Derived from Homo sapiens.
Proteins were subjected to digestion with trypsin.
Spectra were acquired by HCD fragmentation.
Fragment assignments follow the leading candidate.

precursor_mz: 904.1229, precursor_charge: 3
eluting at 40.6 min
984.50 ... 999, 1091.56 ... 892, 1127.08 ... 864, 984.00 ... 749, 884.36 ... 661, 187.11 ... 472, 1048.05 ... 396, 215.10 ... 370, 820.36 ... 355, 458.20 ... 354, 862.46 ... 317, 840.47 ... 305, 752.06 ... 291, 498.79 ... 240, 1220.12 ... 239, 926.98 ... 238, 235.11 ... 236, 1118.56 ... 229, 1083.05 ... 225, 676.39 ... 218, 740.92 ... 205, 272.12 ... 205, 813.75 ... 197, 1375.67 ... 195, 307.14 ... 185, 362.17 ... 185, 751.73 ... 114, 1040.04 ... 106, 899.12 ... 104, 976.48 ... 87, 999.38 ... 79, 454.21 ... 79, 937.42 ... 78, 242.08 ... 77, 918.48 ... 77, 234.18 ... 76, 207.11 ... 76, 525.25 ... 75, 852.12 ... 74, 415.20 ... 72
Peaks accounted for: 272.12 = b2; 458.20 = b3; 498.79 = y9++; 676.39 = y12++; 740.92 = y13++; 751.73 = y20+++; 752.06 = y20+++ isotope; 813.75 = y21+++; 840.47 = y8; 862.46 = y15++; 918.48 = y16-NH3++; 926.98 = y16++; 984.00 = y17++; 984.50 = y17++ isotope; 1048.05 = y18++; 1083.05 = y19-NH3++; 1091.56 = y19++; 1118.56 = y20-NH3++; 1127.08 = y20++; 1220.12 = y21++
Candidate sequences:
1. (+43.01)-DLWASKNENEEILERPAQLANAR - 99%
Modified residues: carbamylation on the N-terminus
Molecular formula: C115H184N36O40
Calculated mass: 2709.3471 Da
Precursor mass error: -0.1 ppm
Intensity explained: 67%
Backbone bonds with an ion: 11 of 22
From protein: LIM domain and actin-binding protein 1 (LIMA1, Q9UHB6)
Position in protein: 463-485
Neutral mass: 2709.347 Da
Probable second peptide in the scan: DVFSGSDTDPDM(+15.99)AFC(+57.02)K, 2+, precursor 904.36. Ions: 215.10 = b2; 307.14 = y2; 362.17 = b3; 454.21 = y3; 525.25 = y4; 884.36 = y7; 999.38 = y8